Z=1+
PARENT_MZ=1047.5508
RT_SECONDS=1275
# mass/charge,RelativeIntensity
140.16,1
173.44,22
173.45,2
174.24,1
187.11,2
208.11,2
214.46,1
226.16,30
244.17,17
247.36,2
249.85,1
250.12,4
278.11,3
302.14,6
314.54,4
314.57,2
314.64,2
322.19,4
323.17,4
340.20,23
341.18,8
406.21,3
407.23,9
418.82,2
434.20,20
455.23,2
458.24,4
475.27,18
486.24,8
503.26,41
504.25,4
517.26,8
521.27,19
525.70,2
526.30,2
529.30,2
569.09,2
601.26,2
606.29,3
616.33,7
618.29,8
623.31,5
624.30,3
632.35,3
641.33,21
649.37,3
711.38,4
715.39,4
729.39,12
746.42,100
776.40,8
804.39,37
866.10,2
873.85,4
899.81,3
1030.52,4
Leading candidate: SVDPKNYPK (0.99)
Elemental formula: C47H74N12O15; Calculated mass: 1046.5397 Da; Precursor error: +3.7 ppm; Intensity explained: 70%; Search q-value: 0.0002; Protein's organism: Homo sapiens; Precursor neutral mass: 1046.544 Da; Residues whose order the peaks leave open: S1-V2, P8-K9
Peak identities: y_2 = 244.17 | y_3 = 407.23 | y_4 = 521.27 | y_5 = 649.37 | y_6 = 746.42 | b_2 = 187.11 | b_3 = 302.14 | b_6 = 641.33 | b_7 = 804.39 | y_2-H2O = 226.16 | y_4-H2O = 503.26 | y_4-NH3 = 504.25 | y_5-NH3 = 632.35 | y_6-NH3 = 729.39 | b_6-H2O = 623.31 | b_6-NH3 = 624.30 | a_7 = 776.40 | precursor-NH3 = 1030.52 | internal NY-CO = 250.12 | internal NY = 278.11 | internal PKN = 340.20 | internal DPK = 341.18 | internal KNY = 406.21 | internal DPKN = 455.23

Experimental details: This one is from Homo sapiens. Which protease was used? None; the peptides were measured undigested. Measured on Orbitrap Fusion.